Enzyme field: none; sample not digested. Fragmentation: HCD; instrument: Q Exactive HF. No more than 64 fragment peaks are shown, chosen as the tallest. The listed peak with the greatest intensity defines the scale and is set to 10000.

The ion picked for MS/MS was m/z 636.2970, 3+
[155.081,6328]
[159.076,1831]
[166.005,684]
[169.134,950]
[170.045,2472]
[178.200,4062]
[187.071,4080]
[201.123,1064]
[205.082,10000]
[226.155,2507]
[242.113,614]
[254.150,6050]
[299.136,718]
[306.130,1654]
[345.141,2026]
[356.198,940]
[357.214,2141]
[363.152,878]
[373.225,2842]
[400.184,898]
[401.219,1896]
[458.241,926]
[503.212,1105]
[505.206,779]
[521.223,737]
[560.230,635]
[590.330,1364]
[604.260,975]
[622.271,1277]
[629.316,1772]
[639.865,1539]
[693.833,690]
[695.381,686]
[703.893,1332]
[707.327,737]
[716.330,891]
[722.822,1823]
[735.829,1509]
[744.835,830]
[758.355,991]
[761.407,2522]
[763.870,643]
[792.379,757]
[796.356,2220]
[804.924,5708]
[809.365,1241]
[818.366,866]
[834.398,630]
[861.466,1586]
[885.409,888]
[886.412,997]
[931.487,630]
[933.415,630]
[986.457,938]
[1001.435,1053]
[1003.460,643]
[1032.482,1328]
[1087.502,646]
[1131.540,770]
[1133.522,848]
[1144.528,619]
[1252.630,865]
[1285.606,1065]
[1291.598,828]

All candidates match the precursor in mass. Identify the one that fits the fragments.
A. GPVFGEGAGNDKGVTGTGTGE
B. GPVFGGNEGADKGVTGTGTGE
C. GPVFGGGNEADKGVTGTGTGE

B

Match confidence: almost certain, 99%
Annotated peaks:
* 205.082 = y2
* 306.130 = y3
* 363.152 = y4
* 521.223 = y6
* 622.271 = y7
* 155.081 = b2
* 254.150 = b3
* 401.219 = b4
* 458.241 = b5
* 629.316 = b7
* 758.355 = b8
* 886.412 = b10
* 1001.435 = b11
* 1285.606 = b14
* 693.833 = b15 2+
* 187.071 = y2-H2O
* 345.141 = y4-H2O
* 503.212 = y6-H2O
* 604.260 = y7-H2O
* 1003.460 = y11-H2O
* 1131.540 = y13-H2O
* 716.330 = y16-H2O 2+
* 744.835 = y17-H2O 2+
* 818.366 = y18-H2O 2+
* 763.870 = b17-H2O 2+
* 792.379 = b18-H2O 2+
* 226.155 = a3
* 373.225 = a4
* 159.076 = TG internal
* 201.123 = VT internal